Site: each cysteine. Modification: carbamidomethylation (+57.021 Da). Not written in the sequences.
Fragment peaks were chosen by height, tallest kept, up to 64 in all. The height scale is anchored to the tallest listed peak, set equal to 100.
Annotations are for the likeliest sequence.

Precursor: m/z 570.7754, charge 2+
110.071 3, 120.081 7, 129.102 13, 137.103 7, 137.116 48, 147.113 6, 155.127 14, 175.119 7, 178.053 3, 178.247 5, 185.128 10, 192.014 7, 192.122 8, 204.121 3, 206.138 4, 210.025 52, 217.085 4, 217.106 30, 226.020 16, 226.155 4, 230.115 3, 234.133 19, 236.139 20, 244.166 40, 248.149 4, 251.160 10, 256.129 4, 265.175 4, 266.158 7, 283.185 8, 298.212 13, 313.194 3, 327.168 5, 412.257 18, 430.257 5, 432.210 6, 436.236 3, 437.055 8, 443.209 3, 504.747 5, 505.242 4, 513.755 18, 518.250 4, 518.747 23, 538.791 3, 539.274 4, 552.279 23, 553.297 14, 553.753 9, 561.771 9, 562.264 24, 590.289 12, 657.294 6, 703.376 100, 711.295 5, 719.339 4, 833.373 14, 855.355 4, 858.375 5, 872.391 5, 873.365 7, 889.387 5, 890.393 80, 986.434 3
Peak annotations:
mz,ion
155.13,y1 +K(+8)
283.19,y2 +Q
430.26,y3 +F
590.29,y4 +C
719.34,y5 +E
833.37,y6 +N
890.39,y7 +G
513.76,y8++ +K(+8)
251.16,b2 +NK(+8)
711.30,b6
858.38,b7 +F
986.43,b8 +Q
137.12,y1-H2O
265.18,y2-H2O
266.16,y2-NH3
872.39,y7-H2O
873.37,y7-NH3
504.75,y8-H2O++
505.24,y8-NH3++
234.13,b2-NH3
561.77,precursor-H2O++
562.26,precursor-NH3++
120.08,Imm-F
Call: NK(+8)GNECFQK(+8) (almost certain, 99%)
Chemical formula: C34[13C]12H73N11[15N]4O16S
Theoretical neutral mass: 1139.5364 Da
Mass error: -0.2 ppm
Share of listed intensity explained: 38%
Cleavages seen: 8 of 8
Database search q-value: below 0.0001
Taxon: Homo sapiens
Observed mass: 1139.536 Da

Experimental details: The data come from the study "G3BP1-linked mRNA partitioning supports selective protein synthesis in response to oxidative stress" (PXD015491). The sample comes from Homo sapiens. Conditions of this sample: strain: PC-3; material: cells; extract: streptavidin pull-down of APEX-biotinylated proteins; silac mix: light empty-vector APEX control and heavy APEX-G3BP1. Protein digestion was performed with trypsin. The peptide ions were fragmented by HCD; the mass spectrometer was Orbitrap Fusion Lumos.